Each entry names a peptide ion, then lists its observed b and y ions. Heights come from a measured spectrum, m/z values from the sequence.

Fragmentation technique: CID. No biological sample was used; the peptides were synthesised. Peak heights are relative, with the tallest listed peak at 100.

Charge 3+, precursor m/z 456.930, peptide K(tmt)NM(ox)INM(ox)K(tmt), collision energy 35
637.354 <100> [y3],
310.175 <94> [b3(2+)],
319.181 <81> [y3(2+)],
366.717 <69> [b4(2+)],
619.344 <56> [b3],
376.276 <53> [y1],
423.739 <50> [b5(2+)],
472.308 <47> [b2],
523.311 <41> [y2],
375.723 <38> [y4(2+)],
497.257 <34> [b6(2+)],
732.428 <31> [b4],
449.240 <28> [y5(2+)],
750.438 <9> [y4],
262.159 <6> [y2(2+)],
506.262 <6> [y6(2+)]

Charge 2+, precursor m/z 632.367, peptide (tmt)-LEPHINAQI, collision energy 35
566.819 <100> [b8(2+)],
502.790 <35> [b7(2+)],
467.271 <32> [b6(2+)],
472.297 <24> [b2],
819.493 <21> [b5],
569.350 <18> [b3],
558.325 <16> [y5],
792.436 <13> [y7],
706.409 <12> [b4],
353.708 <8> [b4(2+)],
1004.573 <7> [b7],
410.250 <6> [b5(2+)],
445.241 <5> [y4],
343.254 <4> [b1],
933.536 <4> [b6],
260.160 <3> [y2],
396.722 <3> [y7(2+)],
461.243 <3> [y8(2+)],
331.198 <2> [y3],
695.383 <2> [y6]

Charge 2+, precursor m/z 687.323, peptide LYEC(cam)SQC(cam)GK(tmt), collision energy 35
593.328 <100> [y3],
433.297 <90> [y2],
549.250 <56> [y7(2+)],
808.418 <53> [y5],
968.449 <39> [y6],
630.781 <36> [y8(2+)],
376.276 <31> [y1],
721.386 <26> [y4],
781.319 <24> [b6],
484.728 <22> [y6(2+)],
941.349 <20> [b7],
566.228 <18> [b4],
277.155 <14> [b2],
653.260 <13> [b5],
1097.492 <13> [y7],
406.197 <12> [b3],
404.713 <8> [y5(2+)],
998.371 <7> [b8],
361.197 <5> [y4(2+)]

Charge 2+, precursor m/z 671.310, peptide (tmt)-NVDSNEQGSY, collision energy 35
1016.485 <100> [b7],
888.426 <97> [b6],
558.308 <69> [b3],
454.193 <41> [y4],
1073.506 <34> [b8],
326.135 <31> [y3],
645.341 <24> [b4],
269.113 <21> [y2],
443.282 <21> [b2],
759.383 <21> [b5],
583.236 <14> [y5],
899.338 <14> [y8],
1160.538 <14> [b9],
697.279 <10> [y6],
784.311 <7> [y7],
998.406 <7> [y9],
344.213 <3> [b1]

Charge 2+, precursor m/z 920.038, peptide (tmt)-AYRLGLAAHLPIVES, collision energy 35
867.517 <100> [b14(2+)],
1295.779 <78> [b10],
591.851 <62> [b9(2+)],
753.461 <62> [b12(2+)],
648.393 <58> [b10(2+)],
802.996 <55> [b13(2+)],
696.919 <26> [b11(2+)],
1182.694 <24> [b9],
1045.636 <21> [b8],
544.298 <19> [y5],
974.598 <8> [b7],
657.382 <7> [y6],
794.441 <7> [y7],
903.561 <6> [b6],
523.321 <5> [b8(2+)],
790.477 <4> [b5],
865.478 <4> [y8],
1219.704 <4> [y12],
553.814 <3> [y11(2+)],
620.372 <3> [b3],
688.406 <3> [y13(2+)],
733.456 <3> [b4],
487.803 <2> [b7(2+)],
769.938 <2> [y14(2+)],
936.515 <2> [y9],
1106.620 <2> [y11],
1375.806 <2> [y13],
1538.869 <2> [y14],
301.207 <1> [b1],
334.161 <1> [y3],
464.271 <1> [b2]

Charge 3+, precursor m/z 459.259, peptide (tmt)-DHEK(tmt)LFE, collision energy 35
541.324 <100> [b5(2+)],
484.782 <66> [b4(2+)],
614.858 <30> [b6(2+)],
295.129 <29> [y2],
306.153 <14> [b3(2+)],
482.256 <12> [b2],
345.197 <7> [b1],
241.632 <5> [b2(2+)],
408.213 <5> [y3],
447.760 <5> [y5(2+)],
765.471 <5> [y4],
148.060 <4> [y1],
516.290 <4> [y6(2+)],
611.299 <4> [b3]